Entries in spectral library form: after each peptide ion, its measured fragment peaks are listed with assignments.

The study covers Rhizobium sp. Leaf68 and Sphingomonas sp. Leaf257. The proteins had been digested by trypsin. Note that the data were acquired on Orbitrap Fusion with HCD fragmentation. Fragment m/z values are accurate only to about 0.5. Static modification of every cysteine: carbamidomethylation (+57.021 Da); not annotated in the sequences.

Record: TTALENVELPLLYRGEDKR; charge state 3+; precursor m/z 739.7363
-----
• 120.12 : 10
• 129.08 : 14
• 130.09 : 14
• 136.16 : 19 <immonium Y>
• 157.07 : 19 <y1-H2O>
• 159.16 : 11
• 171.10 : 8
• 173.08 : 7
• 175.04 : 46 <y1>
• 185.10 : 49 <b2-H2O>
• 203.10 : 13 <b2>
• 212.07 : 7
• 213.11 : 11
• 214.15 : 9
• 215.15 : 9
• 243.09 : 12
• 244.03 : 10
• 256.12 : 50 <b3-H2O>
• 257.08 : 9
• 272.17 : 8
• 274.10 : 27 <b3>
• 286.19 : 9
• 303.22 : 90 <y2>
• 304.20 : 8
• 341.22 : 8
• 357.22 : 11
• 369.22 : 7 <b4-H2O>
• 380.48 : 8
• 387.17 : 9 <b4>
• 400.20 : 12
• 462.08 : 10
• 522.52 : 7
• 527.22 : 7
• 563.41 : 7
• 568.99 : 10
• 577.14 : 8
• 586.23 : 8
• 588.26 : 8
• 595.20 : 7
• 601.34 : 7
• 603.82 : 10
• 605.31 : 10
• 609.22 : 10
• 613.31 : 7 <b6-NH3>
• 623.93 : 26 <y10++>
• 625.54 : 8
• 637.63 : 11
• 642.53 : 8
• 643.46 : 8
• 644.65 : 9
• 652.42 : 8
• 653.44 : 8
• 655.39 : 12
• 664.59 : 9
• 666.54 : 9
• 672.55 : 9
• 680.43 : 30 <y11++>
• 681.39 : 10
• 686.70 : 9
• 691.38 : 10
• 699.68 : 9
• 708.10 : 7
• 712.61 : 14
• 717.47 : 10
• 719.33 : 8
• 730.31 : 8
• 731.24 : 13
• 734.23 : 15
• 735.88 : 19
• 736.82 : 12
• 745.14 : 100 <y12++>
• 745.94 : 11
• 753.38 : 22
• 779.44 : 8
• 784.13 : 12
• 785.40 : 11
• 791.43 : 7
• 794.73 : 33 <y13++>
• 795.70 : 10
• 799.48 : 8
• 813.30 : 9
• 827.27 : 8
• 840.78 : 8
• 841.72 : 9
• 842.79 : 10
• 851.61 : 81 <y14++>
• 852.62 : 15
• 858.19 : 8
• 864.70 : 17
• 893.20 : 8
• 903.76 : 10
• 907.25 : 18
• 916.20 : 57 <y15++>
• 917.02 : 9
• 944.62 : 18
• 959.59 : 8
• 972.48 : 16 <y16++>
• 973.29 : 23
• 1008.29 : 49 <y17++>
• 1009.12 : 9
-----
Probability: 99%

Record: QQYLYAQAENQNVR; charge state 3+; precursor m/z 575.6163
-----
• 129.08 : 22
• 136.02 : 80 <immonium Y>
• 173.07 : 11
• 175.11 : 30 <y1>
• 183.04 : 15
• 200.09 : 26
• 201.07 : 13
• 207.10 : 8
• 212.18 : 5
• 223.06 : 6
• 226.03 : 10
• 228.15 : 9
• 235.11 : 10
• 239.09 : 11 <b2-H2O>
• 240.09 : 17 <b2-NH3>
• 243.11 : 7
• 249.33 : 10
• 257.12 : 23 <b2>
• 274.17 : 18 <y2>
• 277.19 : 10
• 289.89 : 6
• 292.08 : 8
• 298.17 : 5
• 315.57 : 18
• 316.24 : 5
• 336.68 : 7
• 339.95 : 10
• 345.76 : 11
• 348.75 : 13
• 354.17 : 5
• 363.00 : 14
• 371.29 : 8
• 375.16 : 14
• 376.14 : 6
• 384.19 : 31 <b6++>
• 385.38 : 5
• 388.21 : 29 <y3>
• 389.21 : 7 <y3 M+1>
• 398.07 : 6
• 402.13 : 10 <b3-H2O>
• 403.13 : 56 <b3-NH3>
• 404.08 : 7 <b3-NH3 M+1>
• 405.29 : 15
• 420.21 : 23 <b3>
• 434.32 : 8
• 440.15 : 7
• 448.38 : 8 <b7++>
• 452.43 : 6
• 461.86 : 6
• 470.56 : 12
• 471.23 : 15
• 487.28 : 8
• 488.30 : 18
• 489.19 : 10
• 497.54 : 8
• 499.23 : 10 <y4-NH3>
• 505.50 : 6
• 515.25 : 32 <y9++>
• 516.26 : 71 <y4>
• 517.23 : 15 <y4 M+1>
• 523.16 : 7
• 525.31 : 6
• 533.29 : 48 <b4>
• 534.26 : 7 <b4 M+1>
• 545.90 : 7
• 551.22 : 7
• 557.29 : 7
• 604.34 : 6
• 613.28 : 18 <y5-NH3>
• 630.38 : 100 <y5>
• 631.30 : 19 <y5 M+1>
• 639.34 : 5
• 641.45 : 6
• 651.27 : 8
• 656.21 : 8
• 678.34 : 28 <b5-H2O>
• 679.28 : 30 <b5-NH3>
• 680.34 : 13 <b5-NH3 M+1>
• 696.37 : 66 <b5>
• 697.33 : 12 <b5 M+1>
• 700.00 : 14
• 741.44 : 10
• 742.33 : 16 <y6-NH3>
• 749.33 : 13 <b6-H2O>
• 750.23 : 14
• 759.38 : 78 <y6>
• 760.37 : 17 <y6 M+1>
• 767.35 : 20 <b6>
• 770.32 : 10
• 794.46 : 6
• 813.39 : 15 <y7-NH3>
• 830.40 : 91 <y7>
• 831.42 : 21 <y7 M+1>
• 877.45 : 7 <b7-H2O>
• 894.39 : 7
• 895.43 : 8 <b7>
• 924.42 : 6
• 941.48 : 11 <y8-NH3>
• 949.36 : 6
• 958.40 : 8 <y8>
-----
Probability: 99%

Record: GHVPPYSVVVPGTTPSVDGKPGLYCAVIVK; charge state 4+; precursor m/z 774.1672
-----
• 129.07 : 17 <y1-H2O>
• 130.08 : 7
• 131.10 : 14
• 136.03 : 11 <immonium Y>
• 147.06 : 7 <y1>
• 155.02 : 7
• 185.09 : 12
• 195.02 : 9 <b2>
• 225.08 : 10
• 227.07 : 7
• 242.12 : 29
• 284.12 : 9
• 292.13 : 7
• 294.10 : 9 <b3>
• 339.11 : 13
• 357.11 : 12
• 358.07 : 8
• 361.10 : 9
• 367.16 : 8
• 369.94 : 8 <b7++>
• 403.22 : 9
• 410.31 : 50
• 419.33 : 27 <b8++>
• 454.80 : 9
• 460.38 : 7
• 468.81 : 34 <b9++>
• 498.55 : 7
• 501.56 : 7
• 518.37 : 7 <b10++>
• 542.12 : 9
• 546.64 : 9
• 560.37 : 14 <y10++>
• 568.46 : 10
• 584.41 : 8
• 588.37 : 7
• 610.90 : 7
• 621.89 : 14
• 625.28 : 8
• 643.41 : 12
• 646.37 : 12
• 647.43 : 9
• 653.12 : 12
• 662.54 : 10
• 671.01 : 8
• 675.41 : 8
• 679.15 : 10
• 681.54 : 20
• 683.73 : 8
• 687.03 : 39 <y20+++>
• 687.64 : 27
• 710.55 : 8
• 720.41 : 39 <y21+++ or b7-H2O>
• 721.41 : 13
• 724.22 : 12
• 733.42 : 23
• 735.43 : 7
• 738.31 : 20 <b7>
• 739.45 : 12 <b7 M+1>
• 742.16 : 12
• 743.88 : 10
• 745.18 : 7 <b15++>
• 755.40 : 8
• 765.37 : 7
• 779.41 : 11
• 784.41 : 7
• 794.71 : 7
• 801.62 : 8
• 802.78 : 10
• 805.36 : 42
• 809.49 : 8
• 819.55 : 7
• 830.13 : 10
• 837.45 : 59 <b8>
• 838.52 : 28 <b8 M+1>
• 839.53 : 10
• 846.44 : 10
• 851.27 : 7
• 852.08 : 55 <y16++>
• 853.10 : 20
• 874.52 : 7
• 876.66 : 7
• 879.28 : 8
• 886.38 : 9
• 895.19 : 8
• 902.29 : 8
• 903.12 : 10
• 907.48 : 17
• 935.82 : 7
• 936.54 : 22 <b9>
• 937.55 : 7 <b9 M+1>
• 940.48 : 7
• 975.49 : 9
• 981.70 : 13 <y19++>
• 1020.78 : 7
• 1030.27 : 100 <y20++>
• 1031.15 : 40
• 1035.63 : 13 <b10>
• 1036.67 : 12
• 1119.52 : 12 <y10>
• 1120.77 : 8
-----
Probability: 99%

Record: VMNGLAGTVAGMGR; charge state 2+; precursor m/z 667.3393
-----
• 129.06 : 2
• 136.03 : 3
• 147.06 : 2
• 155.09 : 15
• 158.08 : 2 <y1-NH3>
• 158.95 : 3
• 171.05 : 3
• 172.02 : 8
• 175.14 : 4 <y1>
• 187.08 : 2
• 199.13 : 3
• 203.12 : 31 <a2>
• 204.09 : 3
• 215.03 : 2
• 231.09 : 15 <b2>
• 232.14 : 10 <y2>
• 246.13 : 5
• 257.11 : 3
• 268.10 : 2
• 271.15 : 7
• 285.13 : 24
• 286.10 : 3
• 299.18 : 5
• 303.11 : 8
• 331.14 : 4
• 339.13 : 5
• 341.04 : 4
• 343.10 : 3
• 345.08 : 4 <b3>
• 355.14 : 4
• 356.16 : 6
• 357.07 : 2
• 358.94 : 5
• 363.22 : 4 <y3>
• 367.15 : 4
• 371.24 : 9
• 372.20 : 2
• 381.27 : 3
• 384.24 : 10 <b4-H2O>
• 385.20 : 4
• 388.17 : 3
• 394.22 : 5
• 399.18 : 6
• 401.16 : 2
• 402.24 : 9 <b4>
• 403.16 : 3
• 410.21 : 3
• 416.20 : 5
• 420.21 : 15 <y4>
• 422.18 : 3
• 427.22 : 3
• 429.12 : 4
• 438.24 : 4
• 442.25 : 3
• 444.24 : 4
• 455.19 : 3
• 469.32 : 3
• 470.27 : 18
• 471.18 : 2
• 479.39 : 3
• 481.08 : 2
• 487.28 : 11 <a5>
• 491.27 : 23 <y5>
• 492.23 : 3 <y5 M+1>
• 498.31 : 4 <b5-NH3>
• 515.20 : 4 <b5>
• 525.90 : 2
• 541.21 : 2
• 543.18 : 2
• 552.35 : 2
• 558.34 : 2 <a6>
• 569.35 : 4 <b6-NH3>
• 585.27 : 2
• 590.29 : 13 <y6>
• 591.25 : 2 <y6 M+1>
• 600.66 : 3
• 628.55 : 2
• 658.22 : 3
• 659.10 : 2
• 691.39 : 17 <y7>
• 692.29 : 3 <y7 M+1>
• 720.40 : 2
• 726.01 : 3
• 730.45 : 6 <y8-H2O>
• 731.32 : 3
• 748.40 : 84 <y8>
• 749.37 : 16 <y8 M+1>
• 755.23 : 2
• 798.38 : 2
• 801.39 : 6 <y9-H2O>
• 802.38 : 3
• 819.45 : 100 <y9>
• 820.43 : 20 <y9 M+1>
• 932.55 : 11 <y10>
• 933.50 : 3 <y10 M+1>
• 989.55 : 17 <y11>
• 990.55 : 4 <y11 M+1>
• 1102.66 : 2 <b12>
• 1103.52 : 15 <y12>
• 1104.56 : 6 <y12 M+1>
-----
Probability: 99%